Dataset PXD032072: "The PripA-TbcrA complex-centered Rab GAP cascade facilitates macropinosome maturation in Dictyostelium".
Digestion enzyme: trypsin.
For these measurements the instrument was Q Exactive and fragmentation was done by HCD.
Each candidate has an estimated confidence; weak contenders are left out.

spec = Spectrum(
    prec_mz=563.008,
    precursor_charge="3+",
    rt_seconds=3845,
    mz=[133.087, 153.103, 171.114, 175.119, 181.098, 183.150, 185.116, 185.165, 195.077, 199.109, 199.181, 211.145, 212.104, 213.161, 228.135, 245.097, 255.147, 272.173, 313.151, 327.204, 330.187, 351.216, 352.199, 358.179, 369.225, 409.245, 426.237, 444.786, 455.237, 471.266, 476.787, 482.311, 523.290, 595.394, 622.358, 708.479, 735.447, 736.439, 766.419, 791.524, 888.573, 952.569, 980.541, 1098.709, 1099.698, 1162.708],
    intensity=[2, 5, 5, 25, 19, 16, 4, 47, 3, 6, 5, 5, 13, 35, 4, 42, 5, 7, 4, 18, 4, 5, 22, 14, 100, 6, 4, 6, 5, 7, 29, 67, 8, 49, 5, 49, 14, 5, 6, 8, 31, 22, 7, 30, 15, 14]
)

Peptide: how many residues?
Peptide length = 15 residues.

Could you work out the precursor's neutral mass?
Evaluating 3 × (m/z − 1.00728) gives 1686.002 Da.

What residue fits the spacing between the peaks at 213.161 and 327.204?
Observed 114.043, residue mass 114.043, matched to asparagine (N).

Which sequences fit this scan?
VLNPTPLPM(ox)ILIPPR 0.99

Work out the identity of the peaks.
int PT-CO 171.114; y1 175.119; int PT-H2O 181.098; int PL-CO 183.150; y3^2 185.116; a2 185.165; int PT 199.109; int PL 211.145; int NP 212.104; b2 213.161; int LN 228.135; int PM(ox) 245.097; y2-NH3 255.147; y2 272.173; int NPT 313.151; b3 327.204; y3-H2O 351.216; y3-NH3 352.199; int LPM(ox) 358.179; y3 369.225; int PTPL 409.245; int LNPT 426.237; y8-CH4SO^2 444.786; int PLPM(ox) 455.237; int LPM(ox)I 471.266; y8^2 476.787; y4 482.311; y5 595.394; b6 622.358; y6 708.479; b7 735.447; y8-CH4SO 888.573; y8 952.569; y10-CH4SO 1098.709; y10 1162.708

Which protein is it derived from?
Major vault protein beta (mvpB, P54659), residues 46 to 60.

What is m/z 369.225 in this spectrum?
The annotation at m/z 369.225 is y3, which stands for the last 3 residues (PPR), charge 1+.